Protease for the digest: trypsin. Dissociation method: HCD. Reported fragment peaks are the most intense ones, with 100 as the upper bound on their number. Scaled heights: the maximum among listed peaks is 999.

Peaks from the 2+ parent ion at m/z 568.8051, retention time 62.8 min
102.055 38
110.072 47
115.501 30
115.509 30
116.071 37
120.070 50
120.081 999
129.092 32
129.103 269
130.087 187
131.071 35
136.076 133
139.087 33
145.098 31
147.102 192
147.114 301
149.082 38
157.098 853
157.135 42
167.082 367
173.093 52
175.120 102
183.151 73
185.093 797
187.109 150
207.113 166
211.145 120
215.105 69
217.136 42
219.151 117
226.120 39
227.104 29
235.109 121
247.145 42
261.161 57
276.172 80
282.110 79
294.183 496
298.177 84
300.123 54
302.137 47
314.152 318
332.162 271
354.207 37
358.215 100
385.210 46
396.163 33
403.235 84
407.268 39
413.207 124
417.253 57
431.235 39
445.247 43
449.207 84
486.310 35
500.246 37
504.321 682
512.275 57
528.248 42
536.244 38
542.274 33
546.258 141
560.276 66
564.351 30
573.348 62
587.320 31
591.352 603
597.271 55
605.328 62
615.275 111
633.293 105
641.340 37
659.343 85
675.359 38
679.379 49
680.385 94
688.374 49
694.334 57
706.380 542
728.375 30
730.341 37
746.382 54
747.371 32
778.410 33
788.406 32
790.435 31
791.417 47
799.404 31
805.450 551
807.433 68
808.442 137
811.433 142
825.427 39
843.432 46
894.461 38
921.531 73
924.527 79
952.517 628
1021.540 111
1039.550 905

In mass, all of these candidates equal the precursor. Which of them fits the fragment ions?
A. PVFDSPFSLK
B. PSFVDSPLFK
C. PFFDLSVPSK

B
b and y ions matched: 4 for A, 16 for B and 2 for C.

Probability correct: 99%
Matched peaks: imm(F) 120.081; y1-H2O 129.103; y1-NH3 130.087; y1 147.114; a2 157.098; b2-H2O 167.082; int PL-CO 183.151; b2 185.093; int VD-CO 187.109; int SF-CO 207.113; int PL 211.145; int VD 215.105; int FV-CO 219.151; int SF 235.109; int FV 247.145; int LF 261.161; y2-H2O 276.172; int DSP-H2O 282.110; y2 294.183; int SPL 298.177; int DSP 300.123; int VDS 302.137; b3-H2O 314.152; b3 332.162; int PLF 358.215; a4 403.235; y3 407.268; int DSPL 413.207; b4 431.235; int SPLF 445.247; int SFVD 449.207; y4-H2O 486.310; y4 504.321; b5-H2O 528.248; b5 546.258; y5-H2O 573.348; y5 591.352; b6-H2O 615.275; b6 633.293; y6-H2O 688.374; y6 706.380; b7 730.341; y7 805.450; b8 843.432; y8 952.517; y9-H2O 1021.540; y9 1039.550